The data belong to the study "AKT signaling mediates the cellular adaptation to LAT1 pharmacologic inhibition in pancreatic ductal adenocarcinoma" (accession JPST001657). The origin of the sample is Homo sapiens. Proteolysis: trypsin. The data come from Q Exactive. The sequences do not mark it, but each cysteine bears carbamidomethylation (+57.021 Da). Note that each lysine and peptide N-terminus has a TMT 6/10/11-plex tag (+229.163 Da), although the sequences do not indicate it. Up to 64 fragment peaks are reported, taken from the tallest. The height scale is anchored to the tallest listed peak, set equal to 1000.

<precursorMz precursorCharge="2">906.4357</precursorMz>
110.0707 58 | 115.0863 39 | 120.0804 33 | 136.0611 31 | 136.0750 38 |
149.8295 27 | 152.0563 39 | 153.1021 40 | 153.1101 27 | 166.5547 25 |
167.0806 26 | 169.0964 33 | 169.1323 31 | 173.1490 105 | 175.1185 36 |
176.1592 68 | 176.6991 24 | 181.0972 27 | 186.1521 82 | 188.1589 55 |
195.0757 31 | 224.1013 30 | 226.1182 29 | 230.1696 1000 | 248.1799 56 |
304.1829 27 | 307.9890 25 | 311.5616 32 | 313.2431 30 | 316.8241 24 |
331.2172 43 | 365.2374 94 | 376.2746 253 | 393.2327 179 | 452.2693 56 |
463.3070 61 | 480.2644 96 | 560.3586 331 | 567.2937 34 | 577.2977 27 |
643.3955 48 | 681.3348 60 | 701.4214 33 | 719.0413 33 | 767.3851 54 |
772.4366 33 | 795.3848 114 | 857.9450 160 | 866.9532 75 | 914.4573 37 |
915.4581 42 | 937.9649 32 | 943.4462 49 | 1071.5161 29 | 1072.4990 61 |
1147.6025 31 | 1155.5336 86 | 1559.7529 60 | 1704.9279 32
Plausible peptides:
1. YSSGGNFET[Phospho]PSK (confidence 99%)
Modifications: phosphorylation on T9; Calculated mass: 1810.8544 Da; Intensity explained: 57%; Bonds covered: 8 of 11; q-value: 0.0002; From protein: Occludin (OCLN, Q16625); Residues: 368-379; Observed mass: 1810.857 Da; Order not shown by the fragments: F7-T9
Assignments: intact tag = 230.1696; y3 = 560.3586; y1 = 376.2746; b1 = 393.2327; b6 = 795.3848; b2 = 480.2644; a1 = 365.2374; y2 = 463.3070; b5 = 681.3348; a2 = 452.2693; a6 = 767.3851; y4-H3PO4 = 643.3955; imm(Y) = 136.0750; b3 = 567.2937; y5-H3PO4 = 772.4366; imm(F) = 120.0804